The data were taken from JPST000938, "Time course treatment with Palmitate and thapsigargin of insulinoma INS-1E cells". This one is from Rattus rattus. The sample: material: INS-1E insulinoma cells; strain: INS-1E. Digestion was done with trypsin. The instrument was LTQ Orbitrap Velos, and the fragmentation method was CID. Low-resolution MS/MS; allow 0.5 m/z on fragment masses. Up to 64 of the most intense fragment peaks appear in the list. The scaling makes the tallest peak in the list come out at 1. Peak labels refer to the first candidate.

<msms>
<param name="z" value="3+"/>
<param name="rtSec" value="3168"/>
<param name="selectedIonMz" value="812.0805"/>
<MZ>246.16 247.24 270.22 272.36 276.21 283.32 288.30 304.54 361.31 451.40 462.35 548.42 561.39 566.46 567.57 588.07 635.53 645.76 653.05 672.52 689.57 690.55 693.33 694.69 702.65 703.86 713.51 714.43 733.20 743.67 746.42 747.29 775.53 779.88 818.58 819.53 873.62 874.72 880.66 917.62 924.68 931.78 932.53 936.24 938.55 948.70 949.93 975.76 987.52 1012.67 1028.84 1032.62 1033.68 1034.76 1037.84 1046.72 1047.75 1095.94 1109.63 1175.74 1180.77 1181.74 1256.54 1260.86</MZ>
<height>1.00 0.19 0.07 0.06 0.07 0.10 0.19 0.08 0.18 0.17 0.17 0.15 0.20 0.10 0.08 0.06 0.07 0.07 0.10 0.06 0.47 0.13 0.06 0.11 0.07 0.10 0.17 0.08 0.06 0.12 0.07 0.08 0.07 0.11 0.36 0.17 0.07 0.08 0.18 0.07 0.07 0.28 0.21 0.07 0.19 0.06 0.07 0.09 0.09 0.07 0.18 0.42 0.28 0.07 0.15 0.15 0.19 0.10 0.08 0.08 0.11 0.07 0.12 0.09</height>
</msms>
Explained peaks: no ion series assigned
Proposed sequence: unassigned
Precursor neutral mass: 2433.220 Da